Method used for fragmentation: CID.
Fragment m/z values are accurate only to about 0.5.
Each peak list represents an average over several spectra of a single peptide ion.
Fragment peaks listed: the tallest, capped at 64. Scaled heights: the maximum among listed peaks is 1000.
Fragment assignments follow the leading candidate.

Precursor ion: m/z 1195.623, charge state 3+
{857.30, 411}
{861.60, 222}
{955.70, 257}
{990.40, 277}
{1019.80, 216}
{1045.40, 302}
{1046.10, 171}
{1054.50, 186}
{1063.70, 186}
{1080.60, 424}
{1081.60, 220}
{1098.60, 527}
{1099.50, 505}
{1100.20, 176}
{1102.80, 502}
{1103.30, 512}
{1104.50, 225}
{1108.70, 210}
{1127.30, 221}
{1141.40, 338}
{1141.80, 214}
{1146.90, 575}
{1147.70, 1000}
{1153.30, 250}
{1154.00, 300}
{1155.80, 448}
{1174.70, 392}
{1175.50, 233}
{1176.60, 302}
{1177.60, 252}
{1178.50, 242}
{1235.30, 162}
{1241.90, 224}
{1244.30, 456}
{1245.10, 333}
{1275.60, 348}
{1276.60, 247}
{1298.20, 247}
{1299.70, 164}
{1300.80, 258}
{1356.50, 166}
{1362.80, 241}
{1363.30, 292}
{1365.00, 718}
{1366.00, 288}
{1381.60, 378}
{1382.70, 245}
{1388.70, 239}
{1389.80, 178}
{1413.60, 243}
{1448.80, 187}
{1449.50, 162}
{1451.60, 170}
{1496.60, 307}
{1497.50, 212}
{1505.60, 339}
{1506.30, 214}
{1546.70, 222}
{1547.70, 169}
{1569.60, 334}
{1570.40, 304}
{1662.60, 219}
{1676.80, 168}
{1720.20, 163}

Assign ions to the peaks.
990.40 → y9
1174.70 → y11 +AL
1275.60 → y12 +T
1388.70 → y13 +L
1546.70 → y15 +SA
1045.40 → y20++
1102.80 → y21++ +D
1244.30 → y24++ +PAD
1300.80 → y25++ +L
1365.00 → y26++ +K
857.30 → b8
1098.60 → b10 +KL
1381.60 → b13 +PAD
1496.60 → b14 +D
955.70 → b18++
1019.80 → b19++ +E
1063.70 → b20++ +S
1155.80 → b22++ +AL
1241.90 → b24++ +TA
1298.20 → b25++ +L
1362.80 → b26++ +E
1448.80 → b28++ +TA
1505.60 → b29++ +L
1569.60 → b30++ +K
1662.60 → b32++ +GE
1054.50 → b20-H2O++
1175.50 → y11 isotope
1276.60 → y12 isotope
1382.70 → b13 isotope
1389.80 → y13 isotope
1497.50 → b14 isotope
1547.70 → y15 isotope

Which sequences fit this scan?
KQVEEAGDKLPADDKTAIESALTALETALKGEDK (firm, 99%)

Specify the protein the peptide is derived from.
Chaperone protein DnaK (dnaK, P0A6Y8), residues 548 to 581.